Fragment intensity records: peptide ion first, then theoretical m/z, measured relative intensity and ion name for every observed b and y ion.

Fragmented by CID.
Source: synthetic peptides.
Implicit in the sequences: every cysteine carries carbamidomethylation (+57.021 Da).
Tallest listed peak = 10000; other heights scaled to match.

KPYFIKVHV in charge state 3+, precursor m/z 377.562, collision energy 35
118.086 | 247 <y1>; 128.076 | 1 <y2++>; 226.155 | 51 <b2>
241.658 | 96 <y4++>; 255.145 | 119 <y2>; 298.200 | 102 <y5++>
354.214 | 300 <y3>; 371.734 | 9253 <y6++>; 389.218 | 22 <b3>
389.237 | 22 <b6++>; 453.266 | 186 <y7++>; 482.309 | 391 <y4>
501.792 | 10000 <y8++>; 507.300 | 1451 <b8++>; 536.287 | 160 <b4>
595.393 | 151 <y5>; 649.371 | 95 <b5>; 742.461 | 351 <y6>
905.524 | 22 <y7>

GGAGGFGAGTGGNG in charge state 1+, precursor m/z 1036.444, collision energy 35
304.125 | 196 <y4>; 405.173 | 200 <y5>; 447.199 | 212 <b6>
462.194 | 1833 <y6>; 504.220 | 295 <b7>; 533.231 | 3030 <y7>
575.257 | 1455 <b8>; 590.253 | 7373 <y8>; 632.279 | 749 <b9>
733.326 | 1428 <b10>; 737.321 | 2810 <y9>; 790.348 | 884 <b11>
794.343 | 2688 <y10>; 847.369 | 977 <b12>; 851.364 | 3711 <y11>
922.401 | 2209 <y12>; 961.412 | 10000 <b13>; 979.423 | 520 <y13>

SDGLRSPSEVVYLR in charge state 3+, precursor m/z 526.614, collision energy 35
175.119 | 419 <y1>; 203.066 | 657 <b2>; 226.137 | 23 <y3++>
260.088 | 254 <b3>; 265.140 | 16 <b5++>; 275.671 | 959 <y4++>
288.203 | 695 <y2>; 308.656 | 33 <b6++>; 325.205 | 891 <y5++>
357.182 | 237 <b7++>; 373.172 | 280 <b4>; 389.727 | 178 <y6++>
400.698 | 609 <b8++>; 433.243 | 241 <y7++>; 451.266 | 6919 <y3>
465.220 | 2177 <b9++>; 481.769 | 519 <y8++>; 514.754 | 10000 <b10++>
529.273 | 23 <b5>; 550.335 | 6714 <y4>; 564.288 | 2482 <b11++>
603.336 | 1625 <y10++>; 616.305 | 250 <b6>; 645.820 | 804 <b12++>
649.403 | 1755 <y5>; 659.878 | 769 <y11++>; 688.388 | 7075 <y12++>
702.362 | 504 <b13++>; 713.358 | 28 <b7>; 745.902 | 391 <y13++>
778.446 | 333 <y6>; 800.390 | 307 <b8>; 865.478 | 115 <y7>
929.432 | 1091 <b9>; 962.531 | 18 <y8>; 1028.501 | 519 <b10>
1049.563 | 26 <y9>; 1127.569 | 43 <b11>

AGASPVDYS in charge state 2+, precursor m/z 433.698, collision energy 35
129.066 | 733 <b2>; 200.103 | 1987 <b3>; 269.113 | 3391 <y2>
287.135 | 4912 <b4>; 384.140 | 1768 <y3>; 384.188 | 1768 <b5>
483.209 | 3462 <y4>; 483.256 | 3462 <b6>; 580.261 | 10000 <y5>
598.283 | 2710 <b7>; 667.293 | 4675 <y6>; 738.330 | 3269 <y7>
761.346 | 673 <b8>; 795.352 | 1043 <y8>

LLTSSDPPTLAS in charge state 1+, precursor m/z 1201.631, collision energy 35
391.219 | 73 <y4>; 415.255 | 7 <b4>; 488.271 | 222 <y5>
585.324 | 9810 <y6>; 617.314 | 73 <b6>; 700.351 | 558 <y7>
714.367 | 94 <b7>; 787.383 | 230 <y8>; 811.420 | 180 <b8>
874.415 | 578 <y9>; 912.467 | 1812 <b9>; 975.463 | 673 <y10>
1025.551 | 10000 <b10>; 1088.547 | 47 <y11>; 1096.589 | 9565 <b11>

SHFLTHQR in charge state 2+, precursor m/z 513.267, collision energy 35
175.119 | 392 <y1>; 225.098 | 5093 <b2>; 243.129 | 45 <b4++>
271.146 | 63 <y4++>; 303.178 | 1329 <y2>; 362.182 | 83 <b6++>
372.167 | 4221 <b3>; 401.222 | 751 <y6++>; 426.212 | 396 <b7++>
440.236 | 2010 <y3>; 469.751 | 1611 <y7++>; 485.251 | 7017 <b4>
541.284 | 3350 <y4>; 586.298 | 640 <b5>; 654.368 | 4758 <y5>
723.357 | 884 <b6>; 801.437 | 10000 <y6>; 851.416 | 759 <b7>
938.495 | 25 <y7>

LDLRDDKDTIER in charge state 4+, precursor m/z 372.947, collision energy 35
152.584 | 11 <y2++>; 175.119 | 98 <y1>; 209.126 | 19 <y3++>
229.118 | 554 <b2>; 249.655 | 45 <b4++>; 254.477 | 4 <y6+++>
259.650 | 33 <y4++>; 286.156 | 55 <b7+++>; 292.819 | 9 <y7+++>
304.162 | 603 <y2>; 307.169 | 42 <b5++>; 317.164 | 31 <y5++>
324.498 | 90 <b8+++>; 331.161 | 2 <y8+++>; 342.202 | 17 <b3>
358.180 | 68 <b9+++>; 364.682 | 255 <b6++>; 381.211 | 200 <y6++>
383.195 | 111 <y9+++>; 417.246 | 148 <y3>; 420.890 | 5254 <y10+++>
428.730 | 27 <b7++>; 438.725 | 774 <y7++>; 438.889 | 774 <b11+++>
459.232 | 10000 <y11+++>; 486.243 | 59 <b8++>; 496.238 | 102 <y8++>
498.303 | 10 <b4>; 518.293 | 206 <y4>; 536.767 | 206 <b9++>
574.289 | 18 <y9++>; 593.309 | 13 <b10++>; 613.330 | 9 <b5>
630.831 | 7 <y10++>; 633.320 | 176 <y5>; 657.830 | 1 <b11++>
688.344 | 1 <y11++>; 728.357 | 5 <b6>; 761.415 | 3 <y6>
856.452 | 1 <b7>; 876.442 | 1 <y7>

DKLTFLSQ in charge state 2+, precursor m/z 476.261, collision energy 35
147.076 | 1003 <y1>; 234.108 | 6021 <y2>; 244.129 | 2014 <b2>
303.168 | 4 <b5++>; 347.193 | 3047 <y3>; 357.213 | 1315 <b3>
359.710 | 107 <b6++>; 403.226 | 404 <b7++>; 418.747 | 75 <y7++>
458.261 | 10000 <b4>; 494.261 | 9297 <y4>; 595.309 | 2335 <y5>
605.329 | 3857 <b5>; 708.393 | 4973 <y6>; 718.413 | 8794 <b6>
805.445 | 3425 <b7>; 836.488 | 10 <y7>